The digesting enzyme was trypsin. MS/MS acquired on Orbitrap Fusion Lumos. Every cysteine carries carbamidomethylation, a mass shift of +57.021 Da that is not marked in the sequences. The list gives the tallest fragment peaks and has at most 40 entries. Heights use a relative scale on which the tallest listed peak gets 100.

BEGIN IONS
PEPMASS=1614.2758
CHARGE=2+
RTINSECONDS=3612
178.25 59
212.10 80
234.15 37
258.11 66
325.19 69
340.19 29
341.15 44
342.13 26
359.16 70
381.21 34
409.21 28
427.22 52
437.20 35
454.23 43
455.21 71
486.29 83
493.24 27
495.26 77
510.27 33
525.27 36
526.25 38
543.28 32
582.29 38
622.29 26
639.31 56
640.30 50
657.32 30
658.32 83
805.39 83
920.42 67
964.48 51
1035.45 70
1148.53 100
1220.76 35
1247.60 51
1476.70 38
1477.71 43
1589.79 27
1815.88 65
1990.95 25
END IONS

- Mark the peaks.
  - y9, 1148.53
- y6, 805.39
- y5, 658.32
- internal NP, 212.10
- y4, 495.26
- b4-NH3, 455.21
- b3, 359.16
- y8, 1035.45
- internal PNI, 325.19
- y7, 920.42
- b2, 258.11
- y15, 1815.88
- b6-H2O, 639.31
- internal SPEL, 427.22
- y10, 1247.60
- b9-NH3, 964.48
- b6-NH3, 640.30
- b3-H2O, 341.15
- y12 13C, 1477.71
- b4-H2O, 454.23
- internal PNIAGE, 582.29
- b5-NH3, 526.25
- y12, 1476.70
- y2, 234.15
- b5-H2O, 525.27
- y3, 381.21
- b5, 543.28
- b6, 657.32
- internal PEL, 340.19
- y13, 1589.79
- b3-NH3, 342.13

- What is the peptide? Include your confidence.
  1. QETIANPNIAGESSPELTQVIDN[Deamidated]FYNFSK (99%)

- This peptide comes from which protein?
  Hemin-binding protein (CUC04_06160, A0A2G9IGV6), residues 403 to 431 (not unique: other genes encoding it, 2).

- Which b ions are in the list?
  b2, b3, b5 and b6.

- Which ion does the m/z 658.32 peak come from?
  The m/z 658.32 peak is y5, meaning the last 5 residues (YNFSK), charge 1+.